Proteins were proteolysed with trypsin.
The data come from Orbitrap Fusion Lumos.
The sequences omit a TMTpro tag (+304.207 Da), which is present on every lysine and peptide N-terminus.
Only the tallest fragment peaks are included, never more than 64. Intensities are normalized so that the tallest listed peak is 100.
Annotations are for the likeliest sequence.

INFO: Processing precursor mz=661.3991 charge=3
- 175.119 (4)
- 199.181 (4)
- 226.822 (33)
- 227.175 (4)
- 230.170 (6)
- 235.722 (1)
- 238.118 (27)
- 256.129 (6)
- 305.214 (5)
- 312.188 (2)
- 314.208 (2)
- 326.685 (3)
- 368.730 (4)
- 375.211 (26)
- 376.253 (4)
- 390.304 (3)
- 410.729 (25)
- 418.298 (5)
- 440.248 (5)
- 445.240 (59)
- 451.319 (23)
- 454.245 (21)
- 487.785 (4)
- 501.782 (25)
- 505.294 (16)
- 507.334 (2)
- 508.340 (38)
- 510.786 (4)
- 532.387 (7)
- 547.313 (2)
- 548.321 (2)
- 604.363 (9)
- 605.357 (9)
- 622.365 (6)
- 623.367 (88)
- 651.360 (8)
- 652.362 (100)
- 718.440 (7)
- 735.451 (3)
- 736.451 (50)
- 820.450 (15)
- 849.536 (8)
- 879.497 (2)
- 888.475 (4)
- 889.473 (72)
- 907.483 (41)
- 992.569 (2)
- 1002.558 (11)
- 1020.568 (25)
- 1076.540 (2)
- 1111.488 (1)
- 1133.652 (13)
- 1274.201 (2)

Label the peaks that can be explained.
LL-CO internal (199.181) | LL internal (227.175) | PAS-H2O internal (238.118) | PAS internal (256.129) | cleaved tag (305.214) | y3++ (312.188) | SLL internal (314.208) | y4++ (368.730) | b1+ (376.253) | y1+ (451.319) | b2+ (505.294) | y2+ (508.340) | y3-H2O+ (605.357) | y3+ (623.367) | b3+ (652.362) | y4-H2O+ (718.440) | y4+ (736.451) | b5+ (820.450) | y5+ (849.536) | b6-H2O+ (889.473) | b6+ (907.483) | a7+ (992.569) | b7-H2O+ (1002.558) | b7+ (1020.568) | b8+ (1133.652)

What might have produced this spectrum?
  AEFPASLLILN[Deamidated]GK 99%

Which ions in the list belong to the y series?
y1, y2, y3, y4 and y5.

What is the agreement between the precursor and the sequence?
From the calculated m/z, 661.3988, an error of +0.5 ppm follows.

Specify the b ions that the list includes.
b1, b2, b3, b5, b6, b7 and b8.

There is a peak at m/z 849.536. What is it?
The identity of the m/z 849.536 peak is y5+: the last 5 residues (ILNGK), charge 1+.